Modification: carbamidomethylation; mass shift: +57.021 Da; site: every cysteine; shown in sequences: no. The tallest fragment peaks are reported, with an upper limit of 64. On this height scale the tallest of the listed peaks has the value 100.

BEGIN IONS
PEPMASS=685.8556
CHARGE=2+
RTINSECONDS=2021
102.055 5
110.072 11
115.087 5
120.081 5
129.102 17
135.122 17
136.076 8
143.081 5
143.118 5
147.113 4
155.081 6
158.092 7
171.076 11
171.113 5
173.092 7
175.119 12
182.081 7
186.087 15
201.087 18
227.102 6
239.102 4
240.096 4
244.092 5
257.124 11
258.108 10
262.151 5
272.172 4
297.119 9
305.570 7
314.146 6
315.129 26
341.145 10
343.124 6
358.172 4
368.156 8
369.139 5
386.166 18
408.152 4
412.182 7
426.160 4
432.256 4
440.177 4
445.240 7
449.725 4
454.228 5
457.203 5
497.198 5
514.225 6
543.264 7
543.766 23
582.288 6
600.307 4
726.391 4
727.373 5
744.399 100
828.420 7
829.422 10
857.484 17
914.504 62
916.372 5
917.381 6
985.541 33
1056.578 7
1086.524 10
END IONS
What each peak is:
ion	m/z
y1 +R	175.119
y2 +S	262.151
y4 +GI	432.256
y8	744.399
y9 +I	857.484
y10 +G	914.504
y11 +A	985.541
y12 +A	1056.578
b2 +AE	201.087
b3 +N	315.129
b4 +A	386.166
b5 +A	457.203
b6 +G	514.225
y1-17	158.092
y8-18	726.391
y8-17	727.373
b3-18	297.119
b4-18	368.156
b4-17	369.139
b5-17	440.177
b6-17	497.198
a2	173.092
a4	358.172
int(AA-28)	115.087
int(AA)	143.081
int(GI-28)	143.118
int(GP)	155.081
int(GI)	171.113
int(NA)	186.087
int(EN)	244.092
int(NAA)	257.124
int(NAAG)	314.146
immonium E	102.055
Best match: AENAAGIGPASGISR
Reliability: confident
PTMs: none
Elemental formula: C56H95N19O21
Explained intensity: 65%
Protein match: Titin (Ttn, A2ASS6)
Location: 30018-30032
Organism: Mus musculus
Residues whose order the peaks leave open: A1-E2, G8-S11, G12-I13

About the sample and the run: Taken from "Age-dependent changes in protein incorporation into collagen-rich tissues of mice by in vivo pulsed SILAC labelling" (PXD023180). Taxon: Mus musculus. Recorded for this sample: treatment: pulsed SILAC heavy lysine diet. The peptides result from digestion with trypsin. Precursor fragmentation: HCD.